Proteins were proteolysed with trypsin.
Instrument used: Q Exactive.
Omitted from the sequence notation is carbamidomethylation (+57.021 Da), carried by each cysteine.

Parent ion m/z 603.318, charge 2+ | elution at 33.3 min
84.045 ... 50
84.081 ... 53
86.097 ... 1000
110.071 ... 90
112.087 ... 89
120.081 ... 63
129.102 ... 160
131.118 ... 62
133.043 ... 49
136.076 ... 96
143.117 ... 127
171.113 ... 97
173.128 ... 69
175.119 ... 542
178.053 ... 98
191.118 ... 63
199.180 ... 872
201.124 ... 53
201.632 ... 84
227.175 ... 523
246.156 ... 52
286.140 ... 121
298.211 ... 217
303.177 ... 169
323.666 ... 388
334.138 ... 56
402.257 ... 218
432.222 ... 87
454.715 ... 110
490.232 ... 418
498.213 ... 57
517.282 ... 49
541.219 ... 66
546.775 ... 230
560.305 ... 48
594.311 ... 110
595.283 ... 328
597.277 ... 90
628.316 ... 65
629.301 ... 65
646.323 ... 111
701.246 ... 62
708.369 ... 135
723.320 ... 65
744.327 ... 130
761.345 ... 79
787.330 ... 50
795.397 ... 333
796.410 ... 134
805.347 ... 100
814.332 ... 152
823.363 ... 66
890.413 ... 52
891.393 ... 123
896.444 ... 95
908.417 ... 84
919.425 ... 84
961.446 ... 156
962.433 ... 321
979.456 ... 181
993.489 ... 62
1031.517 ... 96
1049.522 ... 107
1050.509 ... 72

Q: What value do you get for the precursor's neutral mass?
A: By the relation M = (m/z − 1.00728) × 2, M is 1204.621 Da.

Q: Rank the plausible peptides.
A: LIAFDEDARR, probability 0.99

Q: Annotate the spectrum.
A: immonium L/I = 86.10, a(2)+ = 199.18, y(1)+ = 175.12, b(2)+ = 227.18, y(8)++ = 490.23, y(5)++ = 323.67, y(8)-NH3+ = 962.43, y(9)++ = 546.78, y(3)+ = 402.26, b(3)+ = 298.21, y(8)+ = 979.46, y(8)-H2O+ = 961.45, y(6)-NH3+ = 744.33, y(7)-NH3+ = 891.39, y(5)+ = 646.32, prec-H2O++ = 594.31, y(7)++ = 454.72, b(9)+ = 1031.52, immonium R-NH3 = 112.09, y(7)+ = 908.42, y(6)+ = 761.35, y(5)-NH3+ = 629.30, y(5)-H2O+ = 628.32, immonium F = 120.08, AFD internal = 334.14, y(7)-H2O+ = 890.41, immonium E-H2O = 84.05, y(4)+ = 517.28, b(5)+ = 560.31

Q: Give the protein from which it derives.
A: Chaperonin GroEL (groEL, A0A9R0UDX7), residues 4 to 13.

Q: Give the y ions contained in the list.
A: y1, y3, y4, y5, y6, y7, y8 and y9.